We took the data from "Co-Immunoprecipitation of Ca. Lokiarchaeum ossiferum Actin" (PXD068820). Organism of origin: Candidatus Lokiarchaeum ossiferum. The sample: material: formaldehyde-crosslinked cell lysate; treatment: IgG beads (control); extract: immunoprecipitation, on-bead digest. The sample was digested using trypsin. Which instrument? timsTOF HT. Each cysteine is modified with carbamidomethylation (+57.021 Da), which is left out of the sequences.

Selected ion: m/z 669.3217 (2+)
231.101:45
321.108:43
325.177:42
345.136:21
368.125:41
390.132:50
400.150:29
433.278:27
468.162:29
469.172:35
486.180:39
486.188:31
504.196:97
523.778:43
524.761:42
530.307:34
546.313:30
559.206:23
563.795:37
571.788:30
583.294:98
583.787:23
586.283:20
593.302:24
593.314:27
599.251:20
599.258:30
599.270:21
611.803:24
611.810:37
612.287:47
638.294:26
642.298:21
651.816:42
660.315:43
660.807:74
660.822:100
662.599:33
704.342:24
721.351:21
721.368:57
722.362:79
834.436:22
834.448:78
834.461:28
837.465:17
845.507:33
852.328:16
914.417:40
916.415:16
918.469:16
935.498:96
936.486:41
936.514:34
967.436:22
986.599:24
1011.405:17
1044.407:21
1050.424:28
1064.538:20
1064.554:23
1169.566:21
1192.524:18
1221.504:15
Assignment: DGTETLQCTGKK (0.99)
PTMs: only the fixed ones
Chemical formula: C53H92N16O22S
Monoisotopic mass: 1336.6293 Da
Precursor error: -0.3 ppm
Backbone bonds with an ion: 8 of 11
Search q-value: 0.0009
Source protein: Asparagine--tRNA ligase (NEF87_004514, A0ABY6I088)
Taxon: Candidatus Lokiarchaeum
Observed mass: 1336.629 Da
Stretches of unproven order: T9-K12
What each peak is:
- y4+, 433.28
- b5-H2O+, 486.18
- b5+, 504.20
- y9-H2O++, 523.78
- y10++, 583.29
- y5+, 593.30
- b6-H2O+, 599.27
- y11++, 611.81
- prec-H2O++, 660.32
- prec-NH3++, 660.81
- y6-NH3+, 704.34
- y6+, 721.37
- y7+, 834.45
- y8-NH3+, 918.47
- y8+, 935.50
- y9+, 1064.54